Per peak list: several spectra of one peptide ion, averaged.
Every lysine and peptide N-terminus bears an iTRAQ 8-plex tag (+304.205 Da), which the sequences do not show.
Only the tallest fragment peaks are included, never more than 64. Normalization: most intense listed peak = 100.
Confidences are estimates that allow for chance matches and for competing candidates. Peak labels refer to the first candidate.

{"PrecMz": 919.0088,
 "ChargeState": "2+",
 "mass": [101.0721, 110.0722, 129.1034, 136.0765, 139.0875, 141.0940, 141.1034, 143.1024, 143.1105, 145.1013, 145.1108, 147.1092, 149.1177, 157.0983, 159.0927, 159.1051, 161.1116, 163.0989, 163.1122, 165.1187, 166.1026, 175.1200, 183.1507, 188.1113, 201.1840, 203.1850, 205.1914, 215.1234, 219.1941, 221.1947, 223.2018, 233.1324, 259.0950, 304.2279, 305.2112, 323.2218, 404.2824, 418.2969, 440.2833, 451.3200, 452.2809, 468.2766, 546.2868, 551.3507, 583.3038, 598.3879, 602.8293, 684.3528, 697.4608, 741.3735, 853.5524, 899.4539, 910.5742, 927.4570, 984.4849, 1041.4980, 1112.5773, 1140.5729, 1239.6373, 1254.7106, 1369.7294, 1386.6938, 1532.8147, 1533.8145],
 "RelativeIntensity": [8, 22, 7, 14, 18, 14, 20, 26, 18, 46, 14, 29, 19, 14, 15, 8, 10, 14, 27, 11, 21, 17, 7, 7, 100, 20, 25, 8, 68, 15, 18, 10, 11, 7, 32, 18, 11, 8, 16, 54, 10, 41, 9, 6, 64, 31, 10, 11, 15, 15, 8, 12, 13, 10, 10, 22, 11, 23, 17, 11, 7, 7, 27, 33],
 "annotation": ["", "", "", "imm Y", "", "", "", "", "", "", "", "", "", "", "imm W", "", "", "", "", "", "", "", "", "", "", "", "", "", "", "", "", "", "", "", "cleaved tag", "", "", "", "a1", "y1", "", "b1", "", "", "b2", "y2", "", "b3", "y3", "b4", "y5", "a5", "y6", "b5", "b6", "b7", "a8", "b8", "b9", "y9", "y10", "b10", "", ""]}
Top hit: YDTGWGGVVFK
Conf.: high, 99%
Next best: none in contention
Modifications: only the fixed ones
Bonds covered: 10 of 10
From protein: NAD-dependent dihydropyrimidine dehydrogenase subunit PreA (preA, P25889)
Protein positions: 37-47

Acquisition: The sample material stems from Escherichia coli. The technique used to fragment the peptides was HCD.